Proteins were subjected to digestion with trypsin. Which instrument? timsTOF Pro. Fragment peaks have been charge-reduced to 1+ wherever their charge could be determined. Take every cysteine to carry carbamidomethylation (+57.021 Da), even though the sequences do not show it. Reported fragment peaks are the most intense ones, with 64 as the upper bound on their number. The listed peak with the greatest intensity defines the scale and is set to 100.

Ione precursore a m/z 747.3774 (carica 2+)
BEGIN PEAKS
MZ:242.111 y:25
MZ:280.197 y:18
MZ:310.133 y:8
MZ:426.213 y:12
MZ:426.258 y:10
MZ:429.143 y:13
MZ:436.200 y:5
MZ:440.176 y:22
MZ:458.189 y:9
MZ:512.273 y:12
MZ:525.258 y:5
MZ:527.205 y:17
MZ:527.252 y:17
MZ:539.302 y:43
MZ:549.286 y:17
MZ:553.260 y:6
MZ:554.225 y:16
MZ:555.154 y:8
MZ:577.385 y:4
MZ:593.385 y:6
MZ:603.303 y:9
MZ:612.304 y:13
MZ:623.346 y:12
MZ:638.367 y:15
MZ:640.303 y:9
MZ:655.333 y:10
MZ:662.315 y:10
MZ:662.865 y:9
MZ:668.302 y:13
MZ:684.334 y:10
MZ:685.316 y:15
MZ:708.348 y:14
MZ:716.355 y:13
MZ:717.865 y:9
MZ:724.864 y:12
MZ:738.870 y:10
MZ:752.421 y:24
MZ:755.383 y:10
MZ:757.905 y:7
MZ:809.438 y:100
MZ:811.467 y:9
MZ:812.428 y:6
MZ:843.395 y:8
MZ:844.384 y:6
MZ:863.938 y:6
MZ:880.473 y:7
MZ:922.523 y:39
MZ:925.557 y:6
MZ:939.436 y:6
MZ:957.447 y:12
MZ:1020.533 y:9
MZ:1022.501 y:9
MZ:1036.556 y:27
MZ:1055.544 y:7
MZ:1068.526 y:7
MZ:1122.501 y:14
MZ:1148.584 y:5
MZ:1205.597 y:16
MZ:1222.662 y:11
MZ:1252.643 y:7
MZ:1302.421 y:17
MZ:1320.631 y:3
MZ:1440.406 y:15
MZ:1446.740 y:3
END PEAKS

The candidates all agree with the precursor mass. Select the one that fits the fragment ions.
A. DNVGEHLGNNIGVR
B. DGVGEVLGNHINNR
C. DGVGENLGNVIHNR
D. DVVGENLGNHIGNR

Candidate C: DGVGENLGNVIHNR. Totals of matched b and y ions: 0 for A, 4 for B, 12 for C and 4 for D.

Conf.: confident
Annotated peaks:
| m/z | ion |
|---|---|
| 809.438 | y7 |
| 539.302 | y4 |
| 922.523 | y8 |
| 1036.556 | y9 |
| 752.421 | y6 |
| 440.176 | b5-H2O |
| 554.225 | b6-H2O |
| 1205.597 | b12 |
| 638.367 | y5 |
| 685.316 | b7 |
| 668.302 | b7-NH3 |
| 426.213 | y3 |
| 738.870 | p-NH3^2 |
| 458.189 | b5 |
| 603.303 | b12^2 |
| 1068.526 | b11 |
| 1148.584 | y10-NH3 |